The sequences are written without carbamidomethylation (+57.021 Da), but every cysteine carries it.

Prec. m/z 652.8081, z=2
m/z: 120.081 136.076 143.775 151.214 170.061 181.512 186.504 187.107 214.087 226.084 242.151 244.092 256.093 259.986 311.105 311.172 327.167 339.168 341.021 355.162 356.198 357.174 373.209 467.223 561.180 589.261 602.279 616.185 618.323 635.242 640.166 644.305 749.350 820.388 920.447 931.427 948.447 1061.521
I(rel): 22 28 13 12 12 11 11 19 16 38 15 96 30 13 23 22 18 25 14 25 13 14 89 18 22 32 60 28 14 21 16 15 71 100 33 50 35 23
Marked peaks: 120.081 imm. F | 226.084 b2-18 | 242.151 internal IQ | 244.092 b2 | 339.168 b3-18 | 357.174 b3 | 373.209 y3 | 467.223 b4-18 | 602.279 y6 | 644.305 p-17^2 | 749.350 y7 | 820.388 y8 | 931.427 y9-17 | 948.447 y9 | 1061.521 y10
Top hit: ENIQAFGGDPEK
Match confidence: high
Could also be: none
Chemical formula: C56H85N15O21 | Calculated mass: 1303.6044 Da | Intensity explained: 60% | Bonds covered: 6 of 11 | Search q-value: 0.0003 | Protein match: Carboxylic ester hydrolase (AO090012000766, Q2UC28) | Taxon: Aspergillus oryzae | Observed mass: 1303.602 Da

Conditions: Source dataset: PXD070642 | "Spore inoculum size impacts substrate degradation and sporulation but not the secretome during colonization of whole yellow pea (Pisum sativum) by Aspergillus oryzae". Organisms in this study: Lathyrus oleraceus and Aspergillus oryzae RIB40. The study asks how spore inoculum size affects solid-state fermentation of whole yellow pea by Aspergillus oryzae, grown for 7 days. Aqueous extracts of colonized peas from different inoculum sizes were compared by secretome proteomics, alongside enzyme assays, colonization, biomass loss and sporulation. Sample conditions: material: aqueous extract of colonized pea; time: 7 days; medium: whole yellow pea (solid-state fermentation). Digestion of the proteins employed trypsin. Data acquired on Orbitrap Exploris 480.